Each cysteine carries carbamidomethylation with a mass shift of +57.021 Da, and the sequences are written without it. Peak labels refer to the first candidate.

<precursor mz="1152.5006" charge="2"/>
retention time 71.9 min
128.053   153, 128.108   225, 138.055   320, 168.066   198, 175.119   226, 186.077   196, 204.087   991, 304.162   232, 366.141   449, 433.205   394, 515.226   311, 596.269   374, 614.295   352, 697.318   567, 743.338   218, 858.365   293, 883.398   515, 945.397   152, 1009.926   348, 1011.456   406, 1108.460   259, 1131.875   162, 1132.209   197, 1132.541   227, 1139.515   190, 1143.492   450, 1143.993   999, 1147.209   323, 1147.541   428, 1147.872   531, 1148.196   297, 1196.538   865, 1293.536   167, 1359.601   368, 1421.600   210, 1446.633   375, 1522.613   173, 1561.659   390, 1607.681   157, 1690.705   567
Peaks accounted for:
175.12,y1
304.16,y2
433.21,y3
515.23,b4
596.27,y4
614.30,b5
697.32,y5
743.34,b6
858.37,b7
883.40,y6
945.40,b8
1009.93,y16^2
1011.46,y7
1108.46,b9
1139.52,y8
1143.49,parent-H2O^2
1143.99,parent-NH3^2
1196.54,y9
1293.54,b11
1359.60,y10
1421.60,b12
1446.63,y11
1561.66,y12
1607.68,b13
1690.71,y13
Matches:
1. WVNDVEDSYGQQWTYEQ(deam)R (prob. 99%)
Mods: deamidation on Q17
Chemical formula: C102H138N26O36
Monoisotopic mass: 2302.9767 Da
Bond coverage: 15 of 17
Precursor neutral mass: 2302.987 Da
Order not fixed by the main ion series: W1-V2, N3-D4

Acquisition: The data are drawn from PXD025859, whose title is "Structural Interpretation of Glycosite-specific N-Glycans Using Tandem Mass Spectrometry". Recorded for this sample: organism: Mus musculus; material: brain; treatment: sialidase. Proteins were proteolysed with trypsin. The mass spectrometer used was Orbitrap Fusion Lumos, with HCD as the fragmentation method.